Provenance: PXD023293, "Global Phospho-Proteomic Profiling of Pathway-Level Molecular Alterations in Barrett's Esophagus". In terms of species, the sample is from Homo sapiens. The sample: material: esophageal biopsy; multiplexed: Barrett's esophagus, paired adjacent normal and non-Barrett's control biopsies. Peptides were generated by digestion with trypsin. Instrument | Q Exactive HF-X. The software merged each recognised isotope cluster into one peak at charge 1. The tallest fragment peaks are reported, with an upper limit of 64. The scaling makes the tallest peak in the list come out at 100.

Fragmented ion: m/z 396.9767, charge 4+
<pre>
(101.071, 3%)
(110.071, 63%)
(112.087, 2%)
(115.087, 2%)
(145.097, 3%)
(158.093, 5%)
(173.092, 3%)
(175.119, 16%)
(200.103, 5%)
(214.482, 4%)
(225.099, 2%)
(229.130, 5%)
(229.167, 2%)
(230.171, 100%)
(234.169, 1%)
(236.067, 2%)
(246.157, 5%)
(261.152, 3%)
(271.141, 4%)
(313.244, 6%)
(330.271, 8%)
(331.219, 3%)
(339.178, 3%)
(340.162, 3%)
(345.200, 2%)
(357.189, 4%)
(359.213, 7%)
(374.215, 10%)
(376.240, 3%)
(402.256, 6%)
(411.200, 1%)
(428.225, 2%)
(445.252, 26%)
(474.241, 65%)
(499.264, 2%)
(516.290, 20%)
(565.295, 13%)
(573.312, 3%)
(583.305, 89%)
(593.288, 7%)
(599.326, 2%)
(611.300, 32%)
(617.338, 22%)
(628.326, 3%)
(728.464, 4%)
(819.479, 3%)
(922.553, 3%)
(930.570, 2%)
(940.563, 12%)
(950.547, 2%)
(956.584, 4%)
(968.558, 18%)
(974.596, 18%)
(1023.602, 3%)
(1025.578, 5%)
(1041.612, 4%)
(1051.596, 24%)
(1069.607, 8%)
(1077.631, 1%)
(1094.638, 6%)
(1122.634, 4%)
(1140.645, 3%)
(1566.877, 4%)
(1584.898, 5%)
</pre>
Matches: {"(tmt)-EDHK(tmt)TAAQAR": 0.99}
Modified residues: a TMT 6/10/11-plex tag on the N-terminus and a TMT 6/10/11-plex tag on K4 | Elemental formula: C61[13C]8H115N19[15N]2O21 | Calculated monoisotopic mass: 1583.8785 Da | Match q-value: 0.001 | Source protein: Heterogeneous nuclear ribonucleoprotein Q (SYNCRIP, O60506) | Location: 294-303 | Taxon: Homo sapiens | Neutral mass: 1583.878 Da | Termini: one end was not made by the enzyme
Interpreted peaks:
<pre>
(101.071, 3%) = imm. Q
(110.071, 63%) = imm. H
(112.087, 2%) = imm. R-NH3
(115.087, 2%) = ?
(145.097, 3%) = internal TA-CO
(158.093, 5%) = y1-NH3
(173.092, 3%) = internal TA
(175.119, 16%) = y1
(200.103, 5%) = internal AQ
(214.482, 4%) = ?
(225.099, 2%) = ?
(229.130, 5%) = y2-NH3
(229.167, 2%) = ?
(230.171, 100%) = cleaved tag
(234.169, 1%) = ?
(236.067, 2%) = ?
(246.157, 5%) = y2
(261.152, 3%) = ?
(271.141, 4%) = internal AAQ
(313.244, 6%) = ?
(330.271, 8%) = ?
(331.219, 3%) = a1
(339.178, 3%) = ?
(340.162, 3%) = ?
(345.200, 2%) = ?
(357.189, 4%) = y3-NH3
(359.213, 7%) = b1
(374.215, 10%) = y3
(376.240, 3%) = ?
(402.256, 6%) = ?
(411.200, 1%) = ?
(428.225, 2%) = y4-NH3
(445.252, 26%) = y4
(474.241, 65%) = b2
(499.264, 2%) = y5-NH3
(516.290, 20%) = y5
(565.295, 13%) = ?
(573.312, 3%) = ?
(583.305, 89%) = a3
(593.288, 7%) = b3-H2O
(599.326, 2%) = y6-H2O
(611.300, 32%) = b3
(617.338, 22%) = y6
(628.326, 3%) = ?
(728.464, 4%) = ?
(819.479, 3%) = ?
(922.553, 3%) = ?
(930.570, 2%) = ?
(940.563, 12%) = a4
(950.547, 2%) = b4-H2O
(956.584, 4%) = y7-H2O
(968.558, 18%) = b4
(974.596, 18%) = y7
(1023.602, 3%) = ?
(1025.578, 5%) = ?
(1041.612, 4%) = a5
(1051.596, 24%) = b5-H2O
(1069.607, 8%) = b5
(1077.631, 1%) = ?
(1094.638, 6%) = y8-NH3
(1122.634, 4%) = b6-H2O
(1140.645, 3%) = b6
(1566.877, 4%) = ?
(1584.898, 5%) = precursor
</pre>